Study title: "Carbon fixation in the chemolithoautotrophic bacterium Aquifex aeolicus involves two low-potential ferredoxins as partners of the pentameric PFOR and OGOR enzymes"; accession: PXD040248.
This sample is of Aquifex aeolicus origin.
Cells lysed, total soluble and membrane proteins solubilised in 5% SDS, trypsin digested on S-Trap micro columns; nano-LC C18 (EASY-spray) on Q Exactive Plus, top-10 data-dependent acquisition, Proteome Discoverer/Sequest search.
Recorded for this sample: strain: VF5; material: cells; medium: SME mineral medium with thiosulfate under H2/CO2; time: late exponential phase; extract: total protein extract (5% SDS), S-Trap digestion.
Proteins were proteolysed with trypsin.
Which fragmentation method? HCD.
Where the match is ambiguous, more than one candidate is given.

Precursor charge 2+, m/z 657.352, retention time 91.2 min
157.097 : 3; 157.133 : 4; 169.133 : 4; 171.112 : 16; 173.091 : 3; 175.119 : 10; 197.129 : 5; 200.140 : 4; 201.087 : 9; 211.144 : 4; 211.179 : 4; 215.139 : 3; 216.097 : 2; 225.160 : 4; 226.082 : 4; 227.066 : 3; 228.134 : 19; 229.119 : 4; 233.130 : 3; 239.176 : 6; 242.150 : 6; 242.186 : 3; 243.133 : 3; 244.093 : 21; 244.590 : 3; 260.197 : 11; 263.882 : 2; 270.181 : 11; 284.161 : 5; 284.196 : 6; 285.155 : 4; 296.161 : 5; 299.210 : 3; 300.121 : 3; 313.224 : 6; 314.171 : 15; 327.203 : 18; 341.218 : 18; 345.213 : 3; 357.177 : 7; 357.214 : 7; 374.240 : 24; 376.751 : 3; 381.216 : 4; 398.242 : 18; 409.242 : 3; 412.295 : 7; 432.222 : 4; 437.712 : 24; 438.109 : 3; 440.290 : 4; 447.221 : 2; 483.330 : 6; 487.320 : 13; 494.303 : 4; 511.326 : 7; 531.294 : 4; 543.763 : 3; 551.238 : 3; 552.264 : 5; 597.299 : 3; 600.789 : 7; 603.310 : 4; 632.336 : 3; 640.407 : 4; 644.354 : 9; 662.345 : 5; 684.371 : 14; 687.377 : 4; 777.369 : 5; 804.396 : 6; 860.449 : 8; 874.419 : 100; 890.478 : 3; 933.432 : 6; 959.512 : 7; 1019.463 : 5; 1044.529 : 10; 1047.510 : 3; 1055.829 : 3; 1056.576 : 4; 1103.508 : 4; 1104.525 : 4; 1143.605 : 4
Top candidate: AVVGLPGGC[Carbamidomethyl]SIGAR - 70%; or another sequence or form - 30%
Measured neutral mass: 1312.689 Da
Interpreted peaks:
- y9, 874.42
- y9++, 437.71
- b4, 327.20
- b2, 171.11
- b3, 270.18
- y1, 175.12
- y11, 1044.53
- a5, 412.30
- internal IGA, 242.15
- y8, 777.37
- b5, 440.29
- y12, 1143.61
- a4, 299.21
- a3, 242.19